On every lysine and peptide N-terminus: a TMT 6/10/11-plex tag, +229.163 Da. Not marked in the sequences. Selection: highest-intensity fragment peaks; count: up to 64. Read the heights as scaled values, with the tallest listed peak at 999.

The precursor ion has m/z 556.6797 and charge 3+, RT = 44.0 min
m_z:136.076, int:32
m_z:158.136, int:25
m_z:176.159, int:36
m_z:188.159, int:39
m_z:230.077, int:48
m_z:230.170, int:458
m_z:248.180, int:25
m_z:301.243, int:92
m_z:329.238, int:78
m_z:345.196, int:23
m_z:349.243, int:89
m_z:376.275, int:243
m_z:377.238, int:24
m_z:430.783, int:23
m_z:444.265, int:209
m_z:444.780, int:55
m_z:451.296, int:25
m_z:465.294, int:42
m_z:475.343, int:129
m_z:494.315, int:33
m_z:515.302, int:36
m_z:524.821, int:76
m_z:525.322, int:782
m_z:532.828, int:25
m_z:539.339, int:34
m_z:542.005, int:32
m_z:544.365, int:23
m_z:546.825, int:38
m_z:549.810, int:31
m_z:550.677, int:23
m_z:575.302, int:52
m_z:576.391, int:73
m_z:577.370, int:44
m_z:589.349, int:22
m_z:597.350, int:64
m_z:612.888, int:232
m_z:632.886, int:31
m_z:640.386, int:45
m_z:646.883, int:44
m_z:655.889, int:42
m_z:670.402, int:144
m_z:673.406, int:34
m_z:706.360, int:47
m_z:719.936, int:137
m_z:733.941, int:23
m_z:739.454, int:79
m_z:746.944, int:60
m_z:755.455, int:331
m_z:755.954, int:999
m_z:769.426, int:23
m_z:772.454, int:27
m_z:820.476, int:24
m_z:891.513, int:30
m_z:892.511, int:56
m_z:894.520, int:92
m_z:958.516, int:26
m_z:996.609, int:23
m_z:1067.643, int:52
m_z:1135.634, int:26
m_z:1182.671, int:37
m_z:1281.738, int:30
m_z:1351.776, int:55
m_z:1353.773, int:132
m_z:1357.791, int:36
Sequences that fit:
1. VDAGKYTVK - 99%
PTMs: only the fixed ones; Calculated mass: 1667.0226 Da; Mass error: -3.2 ppm; Explained intensity: 34%; Source protein: Protein Obscurin (Obsc, A8DYP0); Stretches of unproven order: G4-K5
Fragment matches: 136.076 imm(Y), 230.170 tag ion, 301.243 a1, 329.238 b1, 376.275 y1, 444.265 b2, 465.294 b5 2+, 475.343 y2, 515.302 b3, 546.825 b6 2+, 550.677 precursor-H2O 3+, 576.391 y3, 577.370 y6 2+, 597.350 b7 2+, 612.888 y7 2+, 646.883 b8 2+, 670.402 y8 2+, 739.454 y4

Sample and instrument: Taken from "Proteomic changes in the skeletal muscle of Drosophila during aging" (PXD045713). Sampled organism(s): Drosophila melanogaster. Conditions of this sample: run type: fraction series; strain: w1118; material: thorax (skeletal muscle), male; mixed conditions: age 1 week and 8 weeks; fraction: 2. The digest was prepared with trypsin. Instrument: Orbitrap Fusion; fragmentation: HCD.